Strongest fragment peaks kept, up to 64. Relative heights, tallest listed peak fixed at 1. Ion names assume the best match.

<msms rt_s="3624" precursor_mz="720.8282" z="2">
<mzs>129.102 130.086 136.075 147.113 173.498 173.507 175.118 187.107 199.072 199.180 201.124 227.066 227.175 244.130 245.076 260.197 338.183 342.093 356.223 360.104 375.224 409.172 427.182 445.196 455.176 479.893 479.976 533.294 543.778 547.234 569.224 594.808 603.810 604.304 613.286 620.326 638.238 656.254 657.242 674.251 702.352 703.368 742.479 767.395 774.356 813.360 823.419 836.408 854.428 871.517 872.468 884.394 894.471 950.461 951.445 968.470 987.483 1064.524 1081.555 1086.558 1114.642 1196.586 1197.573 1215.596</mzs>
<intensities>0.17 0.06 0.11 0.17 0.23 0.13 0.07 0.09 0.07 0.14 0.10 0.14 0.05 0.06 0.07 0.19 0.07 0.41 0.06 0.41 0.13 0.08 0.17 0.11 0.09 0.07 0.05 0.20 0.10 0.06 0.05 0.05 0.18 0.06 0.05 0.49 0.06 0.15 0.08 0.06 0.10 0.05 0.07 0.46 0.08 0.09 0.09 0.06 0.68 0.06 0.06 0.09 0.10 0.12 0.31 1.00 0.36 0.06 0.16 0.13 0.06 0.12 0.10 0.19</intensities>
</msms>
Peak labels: y1 +K = 147.113; y2 +L = 260.197; y3 +D = 375.224; y5 +SA = 533.294; y6 +S = 620.326; y7 +F = 767.395; y8 +S = 854.428; y9 +N = 968.470; y10 +L = 1081.555; y11 +D = 1196.586; b2 +ED = 245.076; b3 +D = 360.104; y1-H2O = 129.102; y1-NH3 = 130.086; y9-H2O = 950.461; y9-NH3 = 951.445; y10-NH3 = 1064.524; b2-H2O = 227.066; b3-H2O = 342.093; b4-H2O = 455.176; b5-H2O = 569.224; b6-H2O = 656.254; b6-NH3 = 657.242; int(SFSS) = 409.172
Interpretation: EDDLNSFSSADLK [0.99]
Molecular formula: C60H93N15O26 | Monoisotopic mass: 1439.6416 Da | Share of listed intensity explained: 60% | Cleavages seen: 10 of 12 | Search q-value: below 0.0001 | Residues whose order the peaks leave open: E1-D2, S9-A10

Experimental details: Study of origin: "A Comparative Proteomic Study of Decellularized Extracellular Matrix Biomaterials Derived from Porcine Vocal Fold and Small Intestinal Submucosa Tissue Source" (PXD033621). Sample species: Sus scrofa. The sample: material: vocal fold; treatment: native (not decellularized). The proteins underwent trypsin digestion. Instrument | Orbitrap Fusion.